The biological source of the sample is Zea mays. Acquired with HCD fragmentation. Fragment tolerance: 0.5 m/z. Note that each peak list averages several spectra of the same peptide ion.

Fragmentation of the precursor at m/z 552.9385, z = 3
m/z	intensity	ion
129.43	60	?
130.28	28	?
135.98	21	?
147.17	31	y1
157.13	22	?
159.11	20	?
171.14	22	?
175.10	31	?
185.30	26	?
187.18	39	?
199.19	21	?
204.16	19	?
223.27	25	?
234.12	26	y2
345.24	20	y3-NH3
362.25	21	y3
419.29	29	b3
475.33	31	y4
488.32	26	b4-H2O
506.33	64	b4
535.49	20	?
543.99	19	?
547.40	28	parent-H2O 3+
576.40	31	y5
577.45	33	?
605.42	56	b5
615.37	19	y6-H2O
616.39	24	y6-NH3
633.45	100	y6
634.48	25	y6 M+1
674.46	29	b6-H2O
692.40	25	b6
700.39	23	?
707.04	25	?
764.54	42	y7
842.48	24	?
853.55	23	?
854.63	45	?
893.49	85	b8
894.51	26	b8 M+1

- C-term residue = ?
  It is lysine (K).

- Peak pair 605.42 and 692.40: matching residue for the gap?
  Peak-to-peak difference 86.98; matches serine (S), residue mass 87.03.

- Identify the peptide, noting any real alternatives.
  RFDSVSSNMGTLQSK (99%)

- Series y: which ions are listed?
  y1, y2, y3, y4, y5, y6 and y7.

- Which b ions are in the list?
  b3, b4, b5, b6 and b8.

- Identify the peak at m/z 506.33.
  The m/z 506.33 peak is b4, meaning the first 4 residues (RFDS), charge 1+.